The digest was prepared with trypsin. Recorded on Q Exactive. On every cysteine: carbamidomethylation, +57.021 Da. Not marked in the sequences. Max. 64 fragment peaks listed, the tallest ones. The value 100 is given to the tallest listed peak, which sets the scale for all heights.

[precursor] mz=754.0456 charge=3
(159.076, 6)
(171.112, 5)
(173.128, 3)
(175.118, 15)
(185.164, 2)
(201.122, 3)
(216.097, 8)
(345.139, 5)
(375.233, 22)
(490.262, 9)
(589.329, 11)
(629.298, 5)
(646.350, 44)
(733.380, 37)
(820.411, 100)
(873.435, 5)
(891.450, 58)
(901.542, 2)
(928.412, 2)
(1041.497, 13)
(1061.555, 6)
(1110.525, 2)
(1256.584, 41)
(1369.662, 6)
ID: ASGEFLDHAISAGLASSGVDVTR (firm)
PTMs: none; Molecular formula: C96H154N28O35; Theoretical neutral mass: 2259.1131 Da; Share of listed intensity explained: 98%; Backbone bonds with an ion: 15 of 22; Measured neutral mass: 2259.115 Da; Residues the ladder does not order: A1-S2, F5-A9, S11-A12, V21-T22
Assigned peaks: 175.118 [y1 +R], 375.233 [y3 +VT], 490.262 [y4 +D], 589.329 [y5 +V], 646.350 [y6 +G], 733.380 [y7 +S], 820.411 [y8 +S], 891.450 [y9 +A], 1061.555 [y11 +GL], 159.076 [b2 +AS], 216.097 [b3 +G], 345.139 [b4 +E], 928.412 [b9], 1041.497 [b10 +I], 1256.584 [b13 +SAG], 1369.662 [b14 +L], 873.435 [y9-H2O], 1110.525 [b11-H2O], 171.112 [GL internal], 173.128 [IS-CO internal], 201.122 [IS internal]